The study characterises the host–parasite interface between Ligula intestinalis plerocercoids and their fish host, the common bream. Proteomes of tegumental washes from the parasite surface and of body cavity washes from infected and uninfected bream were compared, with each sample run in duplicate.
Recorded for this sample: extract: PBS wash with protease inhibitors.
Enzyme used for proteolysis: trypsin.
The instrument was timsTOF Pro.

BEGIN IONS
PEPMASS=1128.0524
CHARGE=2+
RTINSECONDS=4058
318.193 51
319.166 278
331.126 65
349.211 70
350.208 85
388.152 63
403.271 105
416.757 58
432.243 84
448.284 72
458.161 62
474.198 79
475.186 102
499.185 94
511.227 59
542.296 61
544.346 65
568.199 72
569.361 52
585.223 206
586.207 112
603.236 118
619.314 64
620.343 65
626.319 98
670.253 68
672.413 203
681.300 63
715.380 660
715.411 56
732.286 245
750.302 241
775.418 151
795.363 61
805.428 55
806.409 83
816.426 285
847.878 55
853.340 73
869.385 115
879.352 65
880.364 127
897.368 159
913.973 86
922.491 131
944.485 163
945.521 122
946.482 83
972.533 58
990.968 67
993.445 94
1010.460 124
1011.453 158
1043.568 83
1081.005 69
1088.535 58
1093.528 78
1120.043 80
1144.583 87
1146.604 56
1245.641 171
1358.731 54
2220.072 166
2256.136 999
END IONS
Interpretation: DTNGSQFFITTVQTPWLDGK
Chance of being right: 99%
Modifications: none | Formula: C102H151N25O33 | Calculated monoisotopic mass: 2254.0906 Da | Observed mass: 2254.090 Da | Order not fixed by the main ion series: D1-N3, P15-W16, D18-K20
Peak assignments: y3 at 319.166 | b3 at 331.126 | b4 at 388.152 | y4 at 432.243 | b5-NH3 at 458.161 | b5 at 475.186 | b6-H2O at 585.223 | b6-NH3 at 586.207 | b6 at 603.236 | y6 at 715.380 | b7-H2O at 732.286 | b7 at 750.302 | y7 at 816.426 | a8 at 869.385 | b8-H2O at 879.352 | b8-NH3 at 880.364 | b8 at 897.368 | y8 at 944.485 | b9-NH3 at 993.445 | b9 at 1010.460 | y9 at 1043.568 | y10 at 1144.583 | y11 at 1245.641 | y12 at 1358.731